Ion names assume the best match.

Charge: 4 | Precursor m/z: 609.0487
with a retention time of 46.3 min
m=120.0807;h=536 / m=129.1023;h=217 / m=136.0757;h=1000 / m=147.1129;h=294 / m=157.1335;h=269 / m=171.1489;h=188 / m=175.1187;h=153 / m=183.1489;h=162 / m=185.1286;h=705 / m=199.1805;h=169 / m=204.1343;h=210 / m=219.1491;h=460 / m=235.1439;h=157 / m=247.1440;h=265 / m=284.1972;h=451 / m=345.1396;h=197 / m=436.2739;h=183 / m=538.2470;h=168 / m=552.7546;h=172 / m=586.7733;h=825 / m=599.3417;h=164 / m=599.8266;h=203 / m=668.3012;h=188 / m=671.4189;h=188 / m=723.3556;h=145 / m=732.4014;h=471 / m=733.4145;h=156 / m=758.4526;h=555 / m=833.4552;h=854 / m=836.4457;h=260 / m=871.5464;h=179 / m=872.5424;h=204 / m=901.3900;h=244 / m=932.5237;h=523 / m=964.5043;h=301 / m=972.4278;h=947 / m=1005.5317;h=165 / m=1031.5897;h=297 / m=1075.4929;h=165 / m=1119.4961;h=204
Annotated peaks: 136.0757 [imm. Y], 586.7733 [y9 2+], 147.1129 [y1], 836.4457 [b7], 129.1023 [y1-H2O], 668.3012 [y10 2+], 538.2470 [y8 2+], 1075.4929 [y8], 723.3556 [b6]
Hits:
1. LWHATNLYVYPPLHEYC(+57.02)EK 90%
Modified residues: carbamidomethylation on C17 | Monoisotopic mass: 2432.1623 Da | Error: +1.4 ppm | Explained intensity: 25% | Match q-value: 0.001 | Measured neutral mass: 2432.166 Da | Residues the ladder does not order: L1-N6, Y8-V9, P12-E18
Probable co-eluting peptide: IAVVTGAVMGIGK, charge 2, m/z 608.36; its peaks: 185.1286 [b2], 204.1343 [y2], 284.1972 [b3], 732.4014 [y8], 833.4552 [y9], 932.5237 [y10], 1031.5897 [y11]

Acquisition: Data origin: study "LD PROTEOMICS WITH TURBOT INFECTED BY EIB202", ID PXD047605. Sample species: Scophthalmus maximus. Experimental condition: material: liver lipid droplets; time: 48 hours post-injection; treatment: PBS injection (control). The digesting enzyme was trypsin. Spectra were acquired by HCD fragmentation; the instrument was Q Exactive HF.